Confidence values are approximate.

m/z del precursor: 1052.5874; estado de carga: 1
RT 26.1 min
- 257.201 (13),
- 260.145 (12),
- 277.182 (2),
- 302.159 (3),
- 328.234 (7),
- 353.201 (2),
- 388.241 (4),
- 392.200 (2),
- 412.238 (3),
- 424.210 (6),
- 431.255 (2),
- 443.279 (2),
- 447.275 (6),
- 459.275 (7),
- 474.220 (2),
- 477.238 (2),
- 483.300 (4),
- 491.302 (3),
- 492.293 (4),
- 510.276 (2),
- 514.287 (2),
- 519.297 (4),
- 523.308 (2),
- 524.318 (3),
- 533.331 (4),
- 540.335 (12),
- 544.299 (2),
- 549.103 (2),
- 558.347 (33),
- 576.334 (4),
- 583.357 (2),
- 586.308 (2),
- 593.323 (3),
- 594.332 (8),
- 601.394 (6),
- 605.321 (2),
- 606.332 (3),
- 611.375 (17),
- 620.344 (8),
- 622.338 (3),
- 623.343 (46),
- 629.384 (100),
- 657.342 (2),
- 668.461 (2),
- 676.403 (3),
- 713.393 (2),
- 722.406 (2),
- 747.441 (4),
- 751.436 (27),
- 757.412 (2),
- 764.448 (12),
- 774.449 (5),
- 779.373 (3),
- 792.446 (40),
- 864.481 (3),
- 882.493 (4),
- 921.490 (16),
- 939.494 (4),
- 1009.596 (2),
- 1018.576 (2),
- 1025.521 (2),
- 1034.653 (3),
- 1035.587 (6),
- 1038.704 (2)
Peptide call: GLMKKAYEL
Estimated confidence: 0.50
Could also be: GIMKKAYEL (0.50)
Assignments, taking the likeliest candidate: internal KK at 257.201, internal MK at 260.145, b3 at 302.159, internal KKA at 328.234, internal MKK at 388.241, b4-H2O at 412.238, y3 at 424.210, internal MKKA at 459.275, y4-H2O at 477.238, internal KKAY at 491.302, b5-H2O at 540.335, b5 at 558.347, a6 at 601.394, b6-H2O at 611.375, y5 at 623.343, b6 at 629.384, y6 at 751.436, a7 at 764.448, b7 at 792.446, b8 at 921.490

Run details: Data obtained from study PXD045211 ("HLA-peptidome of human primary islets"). Sample origin: Homo sapiens. The sample: material: pancreatic islets; clinical group: non-diabetic donor; treatment: none (untreated); extract: HLA class I-bound peptides (W6/32 immunoprecipitation). No protease step here; the peptides were measured undigested. The mass spectrometer was timsTOF SCP.